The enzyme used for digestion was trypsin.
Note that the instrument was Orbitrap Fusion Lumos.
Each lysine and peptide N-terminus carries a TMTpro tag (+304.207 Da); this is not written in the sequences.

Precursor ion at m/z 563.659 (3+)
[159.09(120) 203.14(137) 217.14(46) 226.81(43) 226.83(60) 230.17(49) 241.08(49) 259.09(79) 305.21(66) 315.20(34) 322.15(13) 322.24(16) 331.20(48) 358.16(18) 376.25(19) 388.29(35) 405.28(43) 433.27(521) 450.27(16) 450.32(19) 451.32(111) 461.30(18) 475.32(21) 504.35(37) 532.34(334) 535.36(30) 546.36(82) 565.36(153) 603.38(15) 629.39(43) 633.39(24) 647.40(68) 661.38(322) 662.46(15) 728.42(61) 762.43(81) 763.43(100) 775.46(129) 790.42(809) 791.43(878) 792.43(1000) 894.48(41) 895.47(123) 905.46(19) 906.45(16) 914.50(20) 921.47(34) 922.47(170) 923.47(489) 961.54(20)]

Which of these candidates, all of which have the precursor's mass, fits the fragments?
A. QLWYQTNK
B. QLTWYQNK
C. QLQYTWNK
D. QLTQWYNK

Chosen: D (QLTQWYNK).

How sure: near certain, 99%
Peaks accounted for:
imm W 159.09
tag ion 305.21
a1+ 405.28
b1+ 433.27
y1+ 451.32
b2+ 546.36
y2+ 565.36
b3-H2O+ 629.39
b3+ 647.40
y3+ 728.42
b4+ 775.46
y4+ 914.50
b5+ 961.54